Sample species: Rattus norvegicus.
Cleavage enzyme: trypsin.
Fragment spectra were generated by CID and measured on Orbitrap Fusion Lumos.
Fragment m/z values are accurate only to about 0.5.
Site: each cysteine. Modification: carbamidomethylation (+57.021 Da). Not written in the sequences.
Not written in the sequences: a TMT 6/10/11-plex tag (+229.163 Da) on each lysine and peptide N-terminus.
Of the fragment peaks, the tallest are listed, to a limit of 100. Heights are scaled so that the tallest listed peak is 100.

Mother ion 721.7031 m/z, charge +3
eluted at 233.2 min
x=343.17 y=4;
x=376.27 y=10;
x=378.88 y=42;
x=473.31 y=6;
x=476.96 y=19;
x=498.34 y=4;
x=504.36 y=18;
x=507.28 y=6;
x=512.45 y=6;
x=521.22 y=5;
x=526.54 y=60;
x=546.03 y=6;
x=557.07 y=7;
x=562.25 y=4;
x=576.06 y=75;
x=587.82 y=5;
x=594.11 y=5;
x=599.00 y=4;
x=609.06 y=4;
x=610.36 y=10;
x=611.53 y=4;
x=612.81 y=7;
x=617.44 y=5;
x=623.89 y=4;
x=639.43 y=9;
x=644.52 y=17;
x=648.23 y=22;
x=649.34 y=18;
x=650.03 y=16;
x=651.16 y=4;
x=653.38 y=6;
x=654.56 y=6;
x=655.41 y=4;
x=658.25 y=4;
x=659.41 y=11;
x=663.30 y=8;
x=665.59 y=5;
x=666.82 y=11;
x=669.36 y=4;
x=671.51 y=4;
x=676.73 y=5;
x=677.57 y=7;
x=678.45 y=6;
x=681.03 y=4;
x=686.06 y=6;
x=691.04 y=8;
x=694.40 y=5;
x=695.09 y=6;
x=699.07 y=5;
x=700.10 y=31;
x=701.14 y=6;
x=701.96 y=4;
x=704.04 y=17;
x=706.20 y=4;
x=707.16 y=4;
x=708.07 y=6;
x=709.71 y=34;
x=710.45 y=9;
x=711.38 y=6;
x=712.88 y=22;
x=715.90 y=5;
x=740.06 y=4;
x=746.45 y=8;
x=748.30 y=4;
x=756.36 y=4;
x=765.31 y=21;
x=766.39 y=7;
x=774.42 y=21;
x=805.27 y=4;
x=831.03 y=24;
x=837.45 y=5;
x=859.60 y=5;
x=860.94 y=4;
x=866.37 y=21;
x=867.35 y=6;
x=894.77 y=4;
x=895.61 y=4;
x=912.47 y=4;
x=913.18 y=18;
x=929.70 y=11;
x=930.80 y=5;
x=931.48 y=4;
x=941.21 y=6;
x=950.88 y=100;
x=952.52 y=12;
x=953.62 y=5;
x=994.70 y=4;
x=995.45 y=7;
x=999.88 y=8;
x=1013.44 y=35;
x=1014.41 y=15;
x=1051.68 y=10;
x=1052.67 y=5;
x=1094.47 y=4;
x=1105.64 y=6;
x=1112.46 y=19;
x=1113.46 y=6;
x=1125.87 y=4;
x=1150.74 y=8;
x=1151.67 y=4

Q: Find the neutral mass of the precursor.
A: The calculation (m/z − 1.00728) × 3 returns 2162.087 Da.

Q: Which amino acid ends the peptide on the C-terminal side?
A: Phenylalanine (F).

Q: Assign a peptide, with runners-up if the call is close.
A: GPLLVQDVVFTDEM(+15.99)AHF - 99%

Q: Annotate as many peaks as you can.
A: b7++ (476.96), y4+ (521.22), b8++ (526.54), b9++ (576.06), b4+ (610.36), b4+ isotope (611.53), b11++ (700.10), y6+ (765.31), y6+ isotope (766.39), y7+ (866.37), y7+ isotope (867.35), b7+ (952.52), b7+ isotope (953.62), b16++ (999.88), y8+ (1013.44), y8+ isotope (1014.41), b8+ (1051.68), b8+ isotope (1052.67), y9+ (1112.46), y9+ isotope (1113.46), b9+ (1150.74), b9+ isotope (1151.67)